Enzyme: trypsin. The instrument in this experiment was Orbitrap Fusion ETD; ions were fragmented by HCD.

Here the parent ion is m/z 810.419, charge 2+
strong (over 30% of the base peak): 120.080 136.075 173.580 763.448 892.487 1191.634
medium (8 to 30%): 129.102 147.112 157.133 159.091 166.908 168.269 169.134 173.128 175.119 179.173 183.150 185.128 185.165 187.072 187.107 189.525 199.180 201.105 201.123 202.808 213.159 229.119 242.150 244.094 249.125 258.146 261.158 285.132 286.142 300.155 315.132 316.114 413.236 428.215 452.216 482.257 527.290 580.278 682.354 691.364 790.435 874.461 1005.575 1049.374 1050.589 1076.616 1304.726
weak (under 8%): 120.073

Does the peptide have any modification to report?
No, none.

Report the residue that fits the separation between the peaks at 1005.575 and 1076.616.
Delta = 71.041; match: alanine (A) (residue mass 71.037).

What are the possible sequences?
- EDALDALEGFLASLR (prob. 0.99)

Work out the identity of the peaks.
120.080	imm F
175.119	y1
300.155	DAL internal
316.114	b3
763.448	y7
892.487	y8
1005.575	y9
1076.616	y10
1191.634	y11
1304.726	y12

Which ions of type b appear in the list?
b3.

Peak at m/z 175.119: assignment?
Assignment for m/z 175.119: y1, i.e. the last residue (R), charge 1+.

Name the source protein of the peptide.
Nesprin-2 (Syne2, Q6ZWQ0), residues 1318 to 1332.

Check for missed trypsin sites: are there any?
It has none.